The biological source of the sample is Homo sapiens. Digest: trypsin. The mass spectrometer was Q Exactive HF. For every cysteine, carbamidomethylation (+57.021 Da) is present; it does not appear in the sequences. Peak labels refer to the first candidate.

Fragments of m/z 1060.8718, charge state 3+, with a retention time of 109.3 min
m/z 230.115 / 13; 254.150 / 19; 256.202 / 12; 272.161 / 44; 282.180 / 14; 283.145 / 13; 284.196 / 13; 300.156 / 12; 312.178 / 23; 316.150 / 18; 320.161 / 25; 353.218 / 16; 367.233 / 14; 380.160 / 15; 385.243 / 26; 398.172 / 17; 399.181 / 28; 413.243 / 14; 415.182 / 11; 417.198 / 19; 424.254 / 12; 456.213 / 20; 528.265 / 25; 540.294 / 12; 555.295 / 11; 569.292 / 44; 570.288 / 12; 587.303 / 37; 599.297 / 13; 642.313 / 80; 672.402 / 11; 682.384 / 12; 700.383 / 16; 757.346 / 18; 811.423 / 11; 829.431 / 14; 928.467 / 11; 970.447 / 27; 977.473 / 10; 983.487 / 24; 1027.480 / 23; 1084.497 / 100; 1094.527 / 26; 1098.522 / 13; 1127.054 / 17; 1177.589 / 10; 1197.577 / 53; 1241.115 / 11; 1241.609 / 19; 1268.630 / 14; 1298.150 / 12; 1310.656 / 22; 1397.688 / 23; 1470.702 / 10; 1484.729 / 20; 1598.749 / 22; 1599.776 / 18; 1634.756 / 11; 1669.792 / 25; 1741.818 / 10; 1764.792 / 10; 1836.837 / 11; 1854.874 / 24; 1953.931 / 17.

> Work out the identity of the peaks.
254.150 -> internal-TK[Acetyl]-H2O; 256.202 -> internal-K[Acetyl]L-CO; 272.161 -> internal-TK[Acetyl]; 284.196 -> internal-K[Acetyl]L; 300.156 -> internal-DAI; 312.178 -> y2; 316.150 -> b3; 367.233 -> internal-ITK[Acetyl]-H2O; 385.243 -> internal-ITK[Acetyl]; 399.181 -> b4-H2O; 415.182 -> internal-EVDA; 417.198 -> b4; 569.292 -> b5-H2O; 570.288 -> b5-NH3; 587.303 -> b5; 599.297 -> y12^2; 642.313 -> y5; 682.384 -> b6-H2O; 700.383 -> b6; 757.346 -> y6; 811.423 -> b7-H2O; 829.431 -> b7; 970.447 -> y9; 977.473 -> y20^2; 1027.480 -> y10; 1084.497 -> y11; 1127.054 -> y23^2; 1197.577 -> y12; 1241.115 -> y25^2; 1241.609 -> y25^2 M+1; 1310.656 -> y13; 1397.688 -> y14; 1484.729 -> y15; 1598.749 -> y16; 1669.792 -> y17; 1854.874 -> y19; 1953.931 -> y20

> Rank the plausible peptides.
SDITK[Acetyl]LEVDAIVNAANSSLLGGGGVDGCIHR
Posterior probability: 99%

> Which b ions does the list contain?
b3, b4, b5, b6 and b7.

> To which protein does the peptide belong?
ADP-ribose glycohydrolase MACROD1 (MACROD1, Q9BQ69), residues 159 to 189.

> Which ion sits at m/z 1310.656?
The peak at m/z 1310.656 comes from y13, that is, the last 13 residues (LLGGGGVDGCIHR), charge 1+.